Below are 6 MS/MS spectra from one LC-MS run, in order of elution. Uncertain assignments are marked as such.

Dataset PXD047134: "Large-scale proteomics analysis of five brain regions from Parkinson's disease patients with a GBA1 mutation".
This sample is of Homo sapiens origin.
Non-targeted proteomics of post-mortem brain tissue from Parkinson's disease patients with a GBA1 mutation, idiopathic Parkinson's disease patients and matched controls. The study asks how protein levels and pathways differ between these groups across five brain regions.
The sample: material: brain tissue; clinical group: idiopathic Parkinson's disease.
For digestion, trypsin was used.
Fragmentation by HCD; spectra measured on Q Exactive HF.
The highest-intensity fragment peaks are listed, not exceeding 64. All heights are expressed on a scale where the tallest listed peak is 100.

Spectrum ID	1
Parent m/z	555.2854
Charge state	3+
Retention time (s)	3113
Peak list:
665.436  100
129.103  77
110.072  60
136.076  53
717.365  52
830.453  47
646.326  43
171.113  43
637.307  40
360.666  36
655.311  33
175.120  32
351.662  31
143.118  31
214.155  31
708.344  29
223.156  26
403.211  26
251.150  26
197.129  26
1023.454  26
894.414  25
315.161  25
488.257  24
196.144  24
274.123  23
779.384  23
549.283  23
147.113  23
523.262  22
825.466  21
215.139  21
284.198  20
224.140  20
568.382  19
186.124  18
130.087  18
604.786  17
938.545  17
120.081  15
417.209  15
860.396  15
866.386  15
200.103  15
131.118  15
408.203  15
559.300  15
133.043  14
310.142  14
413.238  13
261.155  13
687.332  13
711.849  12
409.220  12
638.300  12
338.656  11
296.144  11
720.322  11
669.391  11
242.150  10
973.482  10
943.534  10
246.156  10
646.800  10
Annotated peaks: 175.120 is y1 +R | 246.156 is y2 +A | 409.220 is y3 +Y | 523.262 is y4 +N | 637.307 is y5 +N | 708.344 is y6 +A | 779.384 is y7 +A | 894.414 is y8 +D | 1023.454 is y9 +E | 604.786 is y11++ +GK | 655.311 is y12++ +T | 711.849 is y13++ +I | 242.150 is b2 +QL | 646.800 is y12-NH3++ | 224.140 is b2-H2O | 214.155 is a2 | 549.283 is prec-H2O+++ | 136.076 is immonium Y
Rank 1: QLITGKEDAANNYAR
ID confidence: 0.99

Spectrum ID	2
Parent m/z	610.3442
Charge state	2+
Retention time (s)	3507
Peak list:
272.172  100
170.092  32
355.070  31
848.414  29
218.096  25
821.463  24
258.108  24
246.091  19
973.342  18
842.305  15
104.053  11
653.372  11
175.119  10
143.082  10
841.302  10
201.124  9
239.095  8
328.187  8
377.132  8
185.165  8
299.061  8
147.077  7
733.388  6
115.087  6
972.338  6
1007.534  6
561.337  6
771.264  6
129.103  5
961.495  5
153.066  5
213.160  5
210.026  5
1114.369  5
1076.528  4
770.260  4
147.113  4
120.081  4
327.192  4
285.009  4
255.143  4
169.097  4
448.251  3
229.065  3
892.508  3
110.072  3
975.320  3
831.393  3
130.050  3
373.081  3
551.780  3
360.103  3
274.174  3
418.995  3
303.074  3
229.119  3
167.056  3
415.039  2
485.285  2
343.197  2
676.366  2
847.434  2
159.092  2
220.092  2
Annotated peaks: 175.119 is y1 +R | 485.285 is y5 | 653.372 is y7 +PA | 327.192 is y7++ | 821.463 is y9 +PA | 892.508 is y10 +A | 1007.534 is y11 +D | 213.160 is b2 +LV | 328.187 is b3 +D | 185.165 is a2
Rank 1: LVDAPAPAPAAAR
ID confidence: 0.80
Other candidates: none of these [0.20]

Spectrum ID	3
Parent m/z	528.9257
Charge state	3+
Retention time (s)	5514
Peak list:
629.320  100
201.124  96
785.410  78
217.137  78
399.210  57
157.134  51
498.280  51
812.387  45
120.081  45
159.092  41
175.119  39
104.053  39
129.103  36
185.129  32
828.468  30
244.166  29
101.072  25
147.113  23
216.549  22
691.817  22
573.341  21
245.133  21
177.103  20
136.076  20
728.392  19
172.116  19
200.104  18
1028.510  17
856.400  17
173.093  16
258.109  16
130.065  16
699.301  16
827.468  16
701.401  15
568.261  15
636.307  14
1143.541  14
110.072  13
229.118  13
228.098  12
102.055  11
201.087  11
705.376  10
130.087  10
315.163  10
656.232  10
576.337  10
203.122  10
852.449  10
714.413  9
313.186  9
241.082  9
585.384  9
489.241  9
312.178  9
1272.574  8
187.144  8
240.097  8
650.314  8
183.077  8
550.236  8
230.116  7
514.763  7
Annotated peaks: 175.119 is y1 +R | 312.178 is y2 +H | 399.210 is y3 +S | 498.280 is y4 +V | 629.320 is y5 +M | 315.163 is y5++ | 728.392 is y6 +V | 785.410 is y7 +G | 1028.510 is y9 +GW | 514.763 is y9++ | 1143.541 is y10 +N[+0.9840] | 1272.574 is y11 +E | 185.129 is b2 +LA | 313.186 is b3 +Q | 691.817 is y12-H2O++ | 157.134 is a2 | 200.104 is int AQ | 230.116 is int QE-CO | 240.097 is int QE-H2O | 258.109 is int QE | 101.072 is immonium Q | 102.055 is immonium E | 104.053 is immonium M | 110.072 is immonium H | 159.092 is immonium W
Rank 1: LAQEN[+0.9840]GWGVMVSHR
ID confidence: 0.99

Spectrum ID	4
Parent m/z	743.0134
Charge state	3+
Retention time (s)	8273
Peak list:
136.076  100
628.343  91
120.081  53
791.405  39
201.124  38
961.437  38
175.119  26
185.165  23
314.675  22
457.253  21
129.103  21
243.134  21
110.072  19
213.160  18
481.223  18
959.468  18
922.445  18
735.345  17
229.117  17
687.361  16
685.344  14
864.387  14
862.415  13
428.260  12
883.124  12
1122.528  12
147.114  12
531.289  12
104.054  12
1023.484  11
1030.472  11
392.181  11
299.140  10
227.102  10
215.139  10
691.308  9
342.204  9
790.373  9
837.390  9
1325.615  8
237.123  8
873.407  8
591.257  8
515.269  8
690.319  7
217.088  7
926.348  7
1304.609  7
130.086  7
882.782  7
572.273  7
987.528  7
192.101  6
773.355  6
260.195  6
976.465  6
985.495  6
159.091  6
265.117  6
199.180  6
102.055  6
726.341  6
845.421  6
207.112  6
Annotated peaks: no ion series assigned
Rank 1: unassigned

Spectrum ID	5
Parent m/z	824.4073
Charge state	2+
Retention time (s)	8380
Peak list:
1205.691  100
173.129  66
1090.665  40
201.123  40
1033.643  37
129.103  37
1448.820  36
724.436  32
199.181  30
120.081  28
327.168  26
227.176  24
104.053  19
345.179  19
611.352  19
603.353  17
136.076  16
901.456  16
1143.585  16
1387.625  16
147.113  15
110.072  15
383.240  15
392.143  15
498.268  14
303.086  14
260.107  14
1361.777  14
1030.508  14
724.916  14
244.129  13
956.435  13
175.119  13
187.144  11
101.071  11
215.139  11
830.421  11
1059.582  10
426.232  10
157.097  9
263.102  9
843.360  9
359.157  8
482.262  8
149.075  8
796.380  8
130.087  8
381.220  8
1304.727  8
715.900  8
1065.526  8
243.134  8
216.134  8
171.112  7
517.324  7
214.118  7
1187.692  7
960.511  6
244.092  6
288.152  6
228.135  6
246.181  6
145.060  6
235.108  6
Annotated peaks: 175.119 is y1 +R | 830.421 is y8 | 901.456 is y9 +A | 1030.508 is y10 +E | 1143.585 is y11 +L | 263.102 is b2 +FD | 392.143 is b3 +E | 235.108 is a2 | 104.053 is immonium M | 120.081 is immonium F
Rank 1: FDEILEASD[-18.0106]GIMVAR
ID confidence: 0.30
Other candidates: FDEILEAS[-18.0106]DGIMVAR [0.05]; none of these [0.65]
The fragments leave the site open.

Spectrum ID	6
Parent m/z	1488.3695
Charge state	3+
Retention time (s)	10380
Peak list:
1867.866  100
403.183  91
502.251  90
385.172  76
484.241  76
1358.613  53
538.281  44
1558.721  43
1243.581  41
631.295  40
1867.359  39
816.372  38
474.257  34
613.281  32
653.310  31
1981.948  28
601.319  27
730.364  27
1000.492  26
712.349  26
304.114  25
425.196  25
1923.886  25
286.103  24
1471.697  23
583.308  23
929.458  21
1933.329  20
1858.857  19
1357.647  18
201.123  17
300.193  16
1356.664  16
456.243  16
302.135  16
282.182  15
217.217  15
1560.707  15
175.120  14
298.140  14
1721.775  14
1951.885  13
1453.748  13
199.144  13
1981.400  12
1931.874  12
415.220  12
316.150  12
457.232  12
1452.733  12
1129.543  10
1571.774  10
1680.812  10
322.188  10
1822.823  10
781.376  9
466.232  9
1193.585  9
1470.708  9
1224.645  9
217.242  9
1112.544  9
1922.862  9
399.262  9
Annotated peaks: 175.120 is y1 +R | 322.188 is y2 +F | 425.196 is y3 +C | 538.281 is y4 +I | 653.310 is y5 +D | 816.372 is y6 +Y | 929.458 is y7 +L | 1000.492 is y8 +A | 1129.543 is y9 +E | 1243.581 is y10 +N | 1358.613 is y11 +D | 1471.697 is y12 +I | 1558.721 is y13 +S | 1721.775 is y14 +Y | 1822.823 is y15 +T | 1951.885 is y16 +E | 1867.359 is y32++ | 1931.874 is y33++ +E | 1981.400 is y34++ +V | 302.135 is b3 +VSD | 403.183 is b4 +T | 502.251 is b5 +V | 601.319 is b6 +V | 730.364 is b7 +E | 613.281 is y10-H2O++ | 1858.857 is y32-NH3++ | 1922.862 is y33-H2O++ | 385.172 is b4-H2O | 484.241 is b5-H2O | 583.308 is b6-H2O | 712.349 is b7-H2O | 474.257 is a5 | 199.144 is int VV | 201.123 is int TV | 282.182 is int TVV-H2O | 286.103 is int SDT-H2O | 298.140 is int DTV-H2O | 300.193 is int TVV | 304.114 is int SDT | 316.150 is int DTV | 415.220 is int DTVV | 456.243 is int LVEN | 1867.866 is y32++ isotope
Rank 1: VSDTVVEPYNATLSVHQLVENTDETYSIDNEALYDICFR
ID confidence: 0.99